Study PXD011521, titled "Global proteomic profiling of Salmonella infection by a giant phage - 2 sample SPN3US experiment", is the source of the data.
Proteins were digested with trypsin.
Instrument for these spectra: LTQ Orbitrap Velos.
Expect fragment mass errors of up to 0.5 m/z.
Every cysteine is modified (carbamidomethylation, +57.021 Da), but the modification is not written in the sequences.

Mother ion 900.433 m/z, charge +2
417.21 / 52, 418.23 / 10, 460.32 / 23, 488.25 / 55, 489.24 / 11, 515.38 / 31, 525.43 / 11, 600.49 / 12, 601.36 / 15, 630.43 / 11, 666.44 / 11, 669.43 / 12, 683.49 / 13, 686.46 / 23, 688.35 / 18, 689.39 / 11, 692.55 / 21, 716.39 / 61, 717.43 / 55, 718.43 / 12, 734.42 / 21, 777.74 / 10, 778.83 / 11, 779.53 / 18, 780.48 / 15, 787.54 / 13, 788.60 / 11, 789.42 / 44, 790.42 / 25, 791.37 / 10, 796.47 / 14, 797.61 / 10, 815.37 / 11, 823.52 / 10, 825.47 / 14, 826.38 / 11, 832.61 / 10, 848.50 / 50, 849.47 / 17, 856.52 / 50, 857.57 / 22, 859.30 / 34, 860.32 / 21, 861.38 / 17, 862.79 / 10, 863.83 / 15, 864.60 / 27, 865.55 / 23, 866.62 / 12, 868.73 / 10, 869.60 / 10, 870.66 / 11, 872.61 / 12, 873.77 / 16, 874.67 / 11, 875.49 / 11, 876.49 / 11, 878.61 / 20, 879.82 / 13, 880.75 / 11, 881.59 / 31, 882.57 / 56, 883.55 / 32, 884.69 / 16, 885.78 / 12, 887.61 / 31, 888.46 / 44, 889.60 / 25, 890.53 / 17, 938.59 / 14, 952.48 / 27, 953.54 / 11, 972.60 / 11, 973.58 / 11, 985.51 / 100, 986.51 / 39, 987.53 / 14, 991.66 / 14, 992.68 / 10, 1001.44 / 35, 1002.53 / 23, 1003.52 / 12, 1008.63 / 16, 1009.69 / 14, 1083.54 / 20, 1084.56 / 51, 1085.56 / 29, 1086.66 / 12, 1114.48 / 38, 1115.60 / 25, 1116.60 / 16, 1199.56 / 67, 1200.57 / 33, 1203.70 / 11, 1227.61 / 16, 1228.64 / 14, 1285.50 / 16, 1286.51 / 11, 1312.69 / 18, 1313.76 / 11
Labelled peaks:
417.21 b4
418.23 b4 13C
488.25 b5
489.24 b5 13C
515.38 y5
600.49 y11^2
601.36 b6
630.43 y6
688.35 a7
692.55 y13^2
716.39 b7
717.43 y7
718.43 y7 13C
815.37 b8
848.50 y8
849.47 y8 13C
952.48 b9
953.54 b9 13C
985.51 y9
986.51 y9 13C
1083.54 b10
1084.56 y10
1085.56 y10 13C
1199.56 y11
1200.57 y11 13C
1285.50 b12
1286.51 b12 13C
1312.69 y12
1313.76 y12 13C
Likeliest peptide: [+26.0157]-AGFDAIDVHMSDLLGGR, 80%; anything else, 20%
Precursor neutral mass: 1798.851 Da